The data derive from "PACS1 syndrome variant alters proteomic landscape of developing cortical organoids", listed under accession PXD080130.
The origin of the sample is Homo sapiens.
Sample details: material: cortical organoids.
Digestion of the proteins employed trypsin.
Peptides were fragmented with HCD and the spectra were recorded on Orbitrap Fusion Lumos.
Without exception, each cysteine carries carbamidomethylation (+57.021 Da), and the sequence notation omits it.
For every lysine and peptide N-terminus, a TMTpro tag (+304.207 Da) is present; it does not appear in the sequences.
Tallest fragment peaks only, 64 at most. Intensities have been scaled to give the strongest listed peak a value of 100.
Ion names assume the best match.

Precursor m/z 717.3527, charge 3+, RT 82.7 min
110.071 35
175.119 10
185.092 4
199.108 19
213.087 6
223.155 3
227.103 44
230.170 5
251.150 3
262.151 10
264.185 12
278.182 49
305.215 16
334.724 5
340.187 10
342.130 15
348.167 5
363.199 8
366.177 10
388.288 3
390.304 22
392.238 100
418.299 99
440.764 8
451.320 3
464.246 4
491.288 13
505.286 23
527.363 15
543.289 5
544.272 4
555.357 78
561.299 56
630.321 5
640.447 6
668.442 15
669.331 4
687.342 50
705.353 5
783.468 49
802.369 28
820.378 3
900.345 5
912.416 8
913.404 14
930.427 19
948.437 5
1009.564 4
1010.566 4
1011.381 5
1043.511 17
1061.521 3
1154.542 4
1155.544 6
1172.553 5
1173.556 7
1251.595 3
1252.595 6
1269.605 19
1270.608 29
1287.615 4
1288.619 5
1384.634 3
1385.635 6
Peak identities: imm. H 110.07 | y(1) 175.12 | DP-CO internal 185.09 | PT internal 199.11 | DP internal 213.09 | HI-CO internal 223.16 | PE internal 227.10 | HI internal 251.15 | y(2) 262.15 | b(2)^2+ 278.18 | whole tag 305.22 | b(3)^2+ 334.72 | PEI internal 340.19 | DPE internal 342.13 | y(3) 363.20 | HID internal 366.18 | a(1) 390.30 | b(4)^2+ 392.24 | b(1) 418.30 | b(5)^2+ 440.76 | y(4) 464.25 | b(6)^2+ 505.29 | a(2) 527.36 | y(5)-H2O 543.29 | y(5)-NH3 544.27 | b(2) 555.36 | y(5) 561.30 | y(6)-H3PO4 630.32 | a(3) 640.45 | b(3) 668.44 | y(7)-H3PO4 687.34 | b(4) 783.47 | y(8)-H3PO4 802.37 | y(8) 900.35 | y(9)-H3PO4 930.43 | b(6) 1009.56 | b(6) isotope 1010.57 | y(9)-NH3 1011.38 | y(10)-H3PO4 1043.51 | y(11)-H3PO4 1172.55 | y(11)-H3PO4 isotope 1173.56 | y(12)-H3PO4 1269.61 | y(12)-H3PO4 isotope 1270.61 | y(13)-H3PO4 1384.63
ID: IHIDPEIQDGS[+79.9663]PTTSR
Estimated probability: 0.99
Mods: phosphorylation on S11
Share of listed intensity explained: 89%
Backbone bonds with an ion: 12 of 15
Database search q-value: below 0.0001
From protein: PDZ and LIM domain protein 4 (PDLIM4, P50479)
Measured neutral mass: 2149.036 Da
Order not shown by the fragments: I7-Q8, D9-S11